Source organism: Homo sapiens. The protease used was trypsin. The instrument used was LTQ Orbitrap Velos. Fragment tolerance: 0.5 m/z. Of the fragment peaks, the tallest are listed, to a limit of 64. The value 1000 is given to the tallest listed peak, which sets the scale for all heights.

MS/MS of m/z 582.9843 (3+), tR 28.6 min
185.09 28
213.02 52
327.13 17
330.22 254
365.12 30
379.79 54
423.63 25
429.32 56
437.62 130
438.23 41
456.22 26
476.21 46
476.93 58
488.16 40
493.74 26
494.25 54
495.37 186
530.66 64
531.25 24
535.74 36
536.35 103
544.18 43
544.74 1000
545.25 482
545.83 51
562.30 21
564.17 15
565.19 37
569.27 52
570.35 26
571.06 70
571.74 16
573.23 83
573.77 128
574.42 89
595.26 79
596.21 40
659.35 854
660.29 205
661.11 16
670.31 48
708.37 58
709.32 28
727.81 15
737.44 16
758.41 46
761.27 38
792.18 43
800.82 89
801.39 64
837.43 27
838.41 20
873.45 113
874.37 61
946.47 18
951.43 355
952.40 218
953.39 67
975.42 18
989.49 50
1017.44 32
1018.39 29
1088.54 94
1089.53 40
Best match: NLHGPEILDVPSTVQK (0.90)
Chemical formula: C77H127N21O25
Calculated monoisotopic mass: 1745.9312 Da
Matched intensity: 52%
Bonds covered: 7 of 15
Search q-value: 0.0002
Neutral mass: 1745.931 Da
Residues the ladder does not order: N1-H3, G4-I7, S12-Q15
Interpreted peaks: y5 (562.30) | y6 (659.35) | y6(2+) (330.22) | y7 (758.41) | y7(2+) (379.79) | y8 (873.45) | y9(2+) (493.74) | b3 (365.12) | b7 (761.27) | b9 (989.49) | b9(2+) (495.37) | b10 (1088.54) | b10(2+) (544.74) | b15(2+) (800.82) | b8(2+) or y8(2+) (437.62) | y6 13C (660.29) | b10 13C (1089.53)